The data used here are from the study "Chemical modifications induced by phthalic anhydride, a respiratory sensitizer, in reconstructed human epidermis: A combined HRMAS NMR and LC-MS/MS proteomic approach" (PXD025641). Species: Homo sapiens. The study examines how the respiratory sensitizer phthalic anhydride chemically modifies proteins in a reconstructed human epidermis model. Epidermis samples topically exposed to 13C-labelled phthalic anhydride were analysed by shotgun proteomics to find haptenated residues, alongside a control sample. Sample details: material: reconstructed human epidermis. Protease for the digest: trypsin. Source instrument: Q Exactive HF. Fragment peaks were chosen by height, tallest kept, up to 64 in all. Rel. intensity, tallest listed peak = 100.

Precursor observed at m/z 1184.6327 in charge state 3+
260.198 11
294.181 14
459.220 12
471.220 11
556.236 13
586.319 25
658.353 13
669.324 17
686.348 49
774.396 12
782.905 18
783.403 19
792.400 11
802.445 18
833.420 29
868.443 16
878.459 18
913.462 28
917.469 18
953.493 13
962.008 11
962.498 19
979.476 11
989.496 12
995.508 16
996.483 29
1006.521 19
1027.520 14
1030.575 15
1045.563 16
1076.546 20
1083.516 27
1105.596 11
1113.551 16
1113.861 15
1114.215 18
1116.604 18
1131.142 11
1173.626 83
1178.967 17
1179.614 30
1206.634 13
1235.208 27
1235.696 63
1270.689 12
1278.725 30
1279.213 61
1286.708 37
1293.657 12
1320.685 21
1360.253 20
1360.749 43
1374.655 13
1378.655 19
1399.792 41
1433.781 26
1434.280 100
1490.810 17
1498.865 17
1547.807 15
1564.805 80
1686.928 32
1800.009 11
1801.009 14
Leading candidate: SKENNIFYSPISITSALGMVLLGAKDNTAQQIK
Est. probability: 0.99
Modifications: none | Chemical formula: C157H259N41O50S | Theoretical neutral mass: 3550.8705 Da | Precursor mass error: +1.6 ppm | Intensity explained: 50% | Backbone bonds with an ion: 19 of 32 | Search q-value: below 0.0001 | Protein match: Serpin B3 (SERPINB3, P29508) | Protein positions: 22-54
Ion assignments: y2 260.20; y5 2+ 294.18; b4 459.22; int ENNI 471.22; b5-NH3 556.24; a6 658.35; b6-NH3 669.32; b6 686.35; y7 802.45; b7 833.42; b16-NH3 2+ 868.44; y8 917.47; b18-NH3 2+ 953.49; b18 2+ 962.01; b8 996.48; b19 2+ 1027.52; y9 1045.56; b9 1083.52; y10 1116.60; y11 1173.63; prec-NH3 3+ 1178.97; y24 2+ 1235.21; y25 2+ 1278.73; y12 1286.71; b11 1293.66; y26 2+ 1360.25; y26 2+ iso1 1360.75; y13 1399.79; y27 2+ 1433.78; y14 1498.87; y16 1686.93; y17 1800.01; y17 iso1 1801.01